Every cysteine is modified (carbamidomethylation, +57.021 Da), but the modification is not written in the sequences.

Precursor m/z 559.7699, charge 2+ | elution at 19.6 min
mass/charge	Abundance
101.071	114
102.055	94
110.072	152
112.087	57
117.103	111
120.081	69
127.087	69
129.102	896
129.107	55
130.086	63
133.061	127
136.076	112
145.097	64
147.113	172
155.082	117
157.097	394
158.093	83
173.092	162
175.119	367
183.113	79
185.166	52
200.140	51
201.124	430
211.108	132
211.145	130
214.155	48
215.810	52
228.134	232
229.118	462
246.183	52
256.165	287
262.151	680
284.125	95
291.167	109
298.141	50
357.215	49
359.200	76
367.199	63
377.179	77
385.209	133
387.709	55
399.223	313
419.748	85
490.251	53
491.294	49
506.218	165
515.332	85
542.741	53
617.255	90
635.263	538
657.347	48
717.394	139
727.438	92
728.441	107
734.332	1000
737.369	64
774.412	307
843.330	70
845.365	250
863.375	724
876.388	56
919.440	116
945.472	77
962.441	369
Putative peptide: GVVEVEEDSR (0.99)
Modified residues: none; Formula: C45H75N13O20; Error: +0.1 ppm; Matched intensity: 64%; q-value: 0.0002; From protein: DNA gyrase subunit A (gyrA, P9WG47); Residues: 255-264; Order taken from the database: G1-V2
What each peak is: y1 at 175.119, y2 at 262.151, y3 at 377.179, y4 at 506.218, y5 at 635.263, y6 at 734.332, y7 at 863.375, y8 at 962.441, b2 at 157.097, b3 at 256.165, b4 at 385.209, y1-17 at 158.093, y5-18 at 617.255, y7-18 at 845.365, b4-18 at 367.199, a2 at 129.102, a4 at 357.215, int. VE-28 at 201.124, int. VE-18 at 211.108, int. VE at 229.118, imm(E) at 102.055, imm(R-17) at 112.087

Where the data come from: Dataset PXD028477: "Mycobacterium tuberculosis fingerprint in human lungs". The study covers Homo sapiens and Mycobacterium tuberculosis H37Rv. The sample: material: exhaled breath condensate; extract: total protein, trypsin digest. Digestion of the proteins employed trypsin. Acquired on Q Exactive HF-X.